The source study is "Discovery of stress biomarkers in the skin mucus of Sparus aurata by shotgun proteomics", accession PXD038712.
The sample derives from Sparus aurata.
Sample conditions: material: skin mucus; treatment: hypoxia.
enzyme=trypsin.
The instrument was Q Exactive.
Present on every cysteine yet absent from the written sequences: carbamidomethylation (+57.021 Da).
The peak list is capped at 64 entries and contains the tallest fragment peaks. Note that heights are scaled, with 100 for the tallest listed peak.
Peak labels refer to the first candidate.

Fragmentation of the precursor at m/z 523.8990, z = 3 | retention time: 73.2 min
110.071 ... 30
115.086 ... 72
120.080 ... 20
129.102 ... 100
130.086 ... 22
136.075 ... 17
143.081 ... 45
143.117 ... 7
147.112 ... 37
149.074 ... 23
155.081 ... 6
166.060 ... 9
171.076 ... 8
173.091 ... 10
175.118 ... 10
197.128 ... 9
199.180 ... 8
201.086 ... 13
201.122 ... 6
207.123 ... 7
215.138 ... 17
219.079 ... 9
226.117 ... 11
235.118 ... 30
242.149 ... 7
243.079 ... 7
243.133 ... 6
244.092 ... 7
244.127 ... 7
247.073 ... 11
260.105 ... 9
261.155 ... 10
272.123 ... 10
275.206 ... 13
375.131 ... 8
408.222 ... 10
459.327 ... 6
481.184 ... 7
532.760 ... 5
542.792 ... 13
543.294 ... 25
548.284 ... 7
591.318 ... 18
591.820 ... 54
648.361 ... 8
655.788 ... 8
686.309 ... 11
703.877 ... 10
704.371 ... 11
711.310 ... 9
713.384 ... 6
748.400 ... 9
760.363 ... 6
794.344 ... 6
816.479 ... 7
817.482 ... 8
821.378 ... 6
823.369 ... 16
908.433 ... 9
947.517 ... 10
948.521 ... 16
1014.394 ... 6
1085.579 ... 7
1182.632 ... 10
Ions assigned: Imm-H (110.07), Imm-F (120.08), y1-H2O (129.10), y1-NH3 (130.09), Imm-Y (136.08), y1 (147.11), b2-NH3 (243.08), y2-NH3 (244.13), b2 (260.11), y2 (261.16), b3 (375.13), y3 (408.22), y8 2+ (532.76), y10 2+ (655.79), y5 (686.31), y11-NH3 2+ (711.31), y6 (823.37)
Peptide call: MQDMLQHYDFNK (99%)
Mods: none | Cleavages seen: 8 of 11 | Observed mass: 1568.675 Da
Further peaks fit a co-eluting peptide: AAELPHMDIEALKK (3+, m/z 522.62): b2 (143.08), b3 (272.12), y2 (275.21), y4 (459.33), y7 (816.48), y8 (947.52)